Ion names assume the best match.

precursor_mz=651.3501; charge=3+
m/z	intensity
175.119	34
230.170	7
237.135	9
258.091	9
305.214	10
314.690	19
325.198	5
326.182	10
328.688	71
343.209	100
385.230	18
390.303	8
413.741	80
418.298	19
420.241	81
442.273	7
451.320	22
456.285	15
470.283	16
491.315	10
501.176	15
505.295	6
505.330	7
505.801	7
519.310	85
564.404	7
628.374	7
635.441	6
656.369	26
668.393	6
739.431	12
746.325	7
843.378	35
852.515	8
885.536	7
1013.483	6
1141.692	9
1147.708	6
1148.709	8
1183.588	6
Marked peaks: y3 (343.209) | b2 (519.310) | b1 (420.241) | b5 2+ (413.741) | b3 2+ (328.688) | y7 (843.378) | y1 (175.119) | b3 (656.369) | b4 2+ (385.230) | b6 2+ (470.283) | int. PC(cam)QD (501.176) | tag ion (305.214) | a2 (491.315) | y3-NH3 (326.182) | int. VH (237.135) | int. PC(cam) (258.091) | a3 (628.374) | y6 (746.325) | b7 2+ (505.801) | y11 (1183.588) | y9 (1013.483) | y3-H2O (325.198)
Matches:
#1 (tmtpro)-DVHLGLAVPC(cam)QDPAR (confidence 0.99)
Monoisotopic mass: 1951.0270 Da
Precursor mass error: +0.7 ppm
Protein: UFM1-specific peptidase 1 (Ufsp1, A0ABK0LIC3)
Location: 45-59
Taxon: Rattus norvegicus
Observed mass: 1951.028 Da
Stretches of unproven order: C10-D12, P13-A14

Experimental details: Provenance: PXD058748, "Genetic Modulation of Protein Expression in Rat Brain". The analysed material came from Rattus norvegicus. The proteins underwent trypsin digestion. Which instrument and fragmentation? Orbitrap Fusion and HCD.